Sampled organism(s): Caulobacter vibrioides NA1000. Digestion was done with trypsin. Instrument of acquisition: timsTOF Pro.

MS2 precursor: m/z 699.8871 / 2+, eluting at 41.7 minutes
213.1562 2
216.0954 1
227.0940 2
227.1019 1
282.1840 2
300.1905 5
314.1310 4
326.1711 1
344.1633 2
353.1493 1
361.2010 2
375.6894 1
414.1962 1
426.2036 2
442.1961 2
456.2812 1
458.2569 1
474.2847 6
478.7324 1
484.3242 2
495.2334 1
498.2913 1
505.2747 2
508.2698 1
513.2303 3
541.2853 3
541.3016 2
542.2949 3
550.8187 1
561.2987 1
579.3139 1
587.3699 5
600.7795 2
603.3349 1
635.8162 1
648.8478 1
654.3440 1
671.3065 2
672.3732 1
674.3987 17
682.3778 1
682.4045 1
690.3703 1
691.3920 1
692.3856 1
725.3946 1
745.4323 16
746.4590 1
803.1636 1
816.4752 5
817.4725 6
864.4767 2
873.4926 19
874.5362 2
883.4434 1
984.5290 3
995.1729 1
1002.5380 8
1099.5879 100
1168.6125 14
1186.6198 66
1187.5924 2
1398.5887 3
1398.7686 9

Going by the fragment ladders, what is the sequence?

Precursor neutral mass is 1397.760 Da (m/z 699.8871, charge state 2+).

y series | from C-terminus | start H2O + H+ (19.018):
y2 361.2010: +342.1832 = maybe R + W; order not shown
y3 474.2847: +113.0837 = L/I
y4 587.3699: +113.0852 = L/I
y5 674.3987: +87.0288 = S
y6 745.4323: +71.0336 = A
y7 816.4752: +71.0429 = A
y8 873.4926: +57.0174 = G
y9 1002.5380: +129.0454 = E
y10 1099.5879: +97.0499 = P
y11 1186.6198: +87.0319 = S
Final y -> MH+: 212.15 = maybe L/I + V; order not shown

b series from the N-terminal end, starting value H+ (1.007):
b2 213.1562: +212.1489 = maybe L/I + V; order not shown
b3 300.1905: +87.0343 = S
b ion 654.3440: +354.1535 = a gap that this step does not resolve
b ion 725.3946: +71.0506 = A

Together the steps give (212.1489 Da)SPEGAASLL(342.1832 Da), with each open stretch written as its mass. I and L are not distinguished.

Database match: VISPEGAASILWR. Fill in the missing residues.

The gap of 212.1489 is VI, calculated 212.152.
The gap of 342.1832 is WR, calculated 342.180.
The whole peptide comes to 1397.767 Da, against 1397.760 measured.

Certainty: 99%
Peaks accounted for: y2 at 361.2010, y3 at 474.2847, y4 at 587.3699, y5 at 674.3987, y6 at 745.4323, y7 at 816.4752, y8 at 873.4926, y9 at 1002.5380, y10 at 1099.5879, y11 at 1186.6198, b2 at 213.1562, b3 at 300.1905, b7 at 654.3440, b8 at 725.3946, y9-H2O at 984.5290, y10-H2O(2+) at 541.2853, y11-H2O at 1168.6125, b3-H2O at 282.1840, b5-H2O at 508.2698, precursor at 1398.7686, int(PE) at 227.1019, int(PEGAAS) at 513.2303